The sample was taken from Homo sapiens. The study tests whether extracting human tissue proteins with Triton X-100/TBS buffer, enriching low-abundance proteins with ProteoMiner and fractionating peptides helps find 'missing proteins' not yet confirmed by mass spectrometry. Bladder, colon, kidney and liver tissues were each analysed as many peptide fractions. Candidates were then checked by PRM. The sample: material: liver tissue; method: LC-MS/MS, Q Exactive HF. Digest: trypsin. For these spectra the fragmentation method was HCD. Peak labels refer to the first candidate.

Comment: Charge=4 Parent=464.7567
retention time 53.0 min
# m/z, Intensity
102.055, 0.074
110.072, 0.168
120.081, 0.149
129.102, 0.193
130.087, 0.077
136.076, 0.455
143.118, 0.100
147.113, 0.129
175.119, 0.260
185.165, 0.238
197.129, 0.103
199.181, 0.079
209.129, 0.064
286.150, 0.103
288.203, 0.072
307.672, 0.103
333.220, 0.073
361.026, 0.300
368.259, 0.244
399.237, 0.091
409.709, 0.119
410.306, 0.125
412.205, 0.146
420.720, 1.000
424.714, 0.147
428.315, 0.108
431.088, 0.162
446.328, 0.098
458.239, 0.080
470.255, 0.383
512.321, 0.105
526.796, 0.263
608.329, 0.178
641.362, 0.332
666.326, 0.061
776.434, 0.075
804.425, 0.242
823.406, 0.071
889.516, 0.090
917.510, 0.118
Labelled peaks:
y(1) +R 175.119
y(4) +GPE 458.239
y(5)²⁺ +R 307.672
y(7)²⁺ +PE 420.720
y(8)²⁺ +V 470.255
y(9)²⁺ +L 526.796
y(10)²⁺ +Y 608.329
b(2) +ER 286.150
b(3) +I 399.237
b(4) +I 512.321
b(5) +E 641.362
b(6) +Y 804.425
b(7) +L 917.510
y(7)-NH3 823.406
y(7)-NH3²⁺ 412.205
a(1) 102.055
a(6) 776.434
a(7) 889.516
int(VP) 197.129
int(PERGPE) 666.326
imm(Y) 136.076
Top hit: ERIIEYLVPERGPER
Confidence in the match: 99%
Alternatives: n/a
Modified residues: none; Calculated mass: 1854.9952 Da; Error: +1.3 ppm; From protein: Formimidoyltransferase-cyclodeaminase (FTCD, O95954); Precursor neutral mass: 1854.998 Da; Order not fixed by the main ion series: E1-R2, P9-E10, G12-E14